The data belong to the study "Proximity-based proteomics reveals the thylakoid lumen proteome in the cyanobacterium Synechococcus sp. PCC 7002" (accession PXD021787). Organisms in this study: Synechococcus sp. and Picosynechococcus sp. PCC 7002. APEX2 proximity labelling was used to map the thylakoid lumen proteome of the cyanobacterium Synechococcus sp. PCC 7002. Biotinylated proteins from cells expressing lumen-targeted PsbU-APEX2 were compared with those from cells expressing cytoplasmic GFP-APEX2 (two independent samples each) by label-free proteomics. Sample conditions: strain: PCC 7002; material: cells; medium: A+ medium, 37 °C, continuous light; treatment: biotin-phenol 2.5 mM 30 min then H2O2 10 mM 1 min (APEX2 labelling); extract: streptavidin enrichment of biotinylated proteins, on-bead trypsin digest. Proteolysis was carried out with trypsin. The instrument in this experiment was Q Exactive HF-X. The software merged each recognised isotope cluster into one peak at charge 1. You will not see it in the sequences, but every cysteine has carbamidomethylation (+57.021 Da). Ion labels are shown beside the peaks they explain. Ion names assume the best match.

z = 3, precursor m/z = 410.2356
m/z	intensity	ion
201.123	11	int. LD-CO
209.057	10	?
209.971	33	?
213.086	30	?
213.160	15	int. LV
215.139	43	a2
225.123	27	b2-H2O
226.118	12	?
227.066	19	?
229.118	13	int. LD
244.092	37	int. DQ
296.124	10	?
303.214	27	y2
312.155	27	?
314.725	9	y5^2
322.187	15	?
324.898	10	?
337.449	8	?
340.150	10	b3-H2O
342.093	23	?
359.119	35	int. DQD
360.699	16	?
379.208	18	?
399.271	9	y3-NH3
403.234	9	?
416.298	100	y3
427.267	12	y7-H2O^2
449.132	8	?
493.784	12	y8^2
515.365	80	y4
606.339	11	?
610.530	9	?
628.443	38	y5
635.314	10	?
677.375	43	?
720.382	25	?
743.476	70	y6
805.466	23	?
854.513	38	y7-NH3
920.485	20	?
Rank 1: ELDQDLVLKR
Chance of being right: 99%
Competing matches: nothing close
Molecular formula: C53H93N15O18
Theoretical neutral mass: 1227.6823 Da
Precursor mass error: +2.2 ppm
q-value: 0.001
Protein match: Gamma-glutamyl phosphate reductase (proA, B1XLA4)
Measured neutral mass: 1227.685 Da